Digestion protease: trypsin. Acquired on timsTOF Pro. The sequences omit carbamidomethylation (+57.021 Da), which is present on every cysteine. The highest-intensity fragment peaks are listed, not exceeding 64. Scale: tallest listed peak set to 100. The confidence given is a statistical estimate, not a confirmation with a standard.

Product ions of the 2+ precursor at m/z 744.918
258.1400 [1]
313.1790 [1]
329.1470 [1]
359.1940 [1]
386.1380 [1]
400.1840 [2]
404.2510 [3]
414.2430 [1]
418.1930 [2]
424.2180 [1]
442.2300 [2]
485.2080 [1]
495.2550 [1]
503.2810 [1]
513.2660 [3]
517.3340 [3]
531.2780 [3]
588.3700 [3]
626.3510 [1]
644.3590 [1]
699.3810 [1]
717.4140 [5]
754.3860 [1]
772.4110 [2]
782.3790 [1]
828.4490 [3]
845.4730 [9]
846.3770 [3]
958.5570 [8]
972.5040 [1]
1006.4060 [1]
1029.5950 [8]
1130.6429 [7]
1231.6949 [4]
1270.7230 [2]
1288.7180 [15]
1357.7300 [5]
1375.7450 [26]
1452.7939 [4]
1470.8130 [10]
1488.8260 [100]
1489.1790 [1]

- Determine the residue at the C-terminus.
  Lysine, written K.

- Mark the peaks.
  y3 +KEK (404.25), y4 +L (517.33), y5 +A (588.37), y6 +E (717.41), y7 +Q (845.47), y8 +L (958.56), y9 +A (1029.60), y10 +T (1130.64), y11 +T (1231.69), y12 +G (1288.72), y13 +S (1375.75), b4 (359.19), b6 +TA (531.28), b7 +L (644.36), b8 +Q (772.41), b10 +EA (972.50), y7-17 (828.45), y13-18 (1357.73), b5-18 (442.23), b6-18 (513.27), b7-18 (626.35), a6 (503.28), prec (1488.83), internal-QEA (329.15)

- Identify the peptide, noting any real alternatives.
  - ISGTTALQEALKEK - confident

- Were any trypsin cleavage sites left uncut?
  Count: 1. Location: after K12.

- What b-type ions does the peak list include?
  b4, b6, b7, b8 and b10.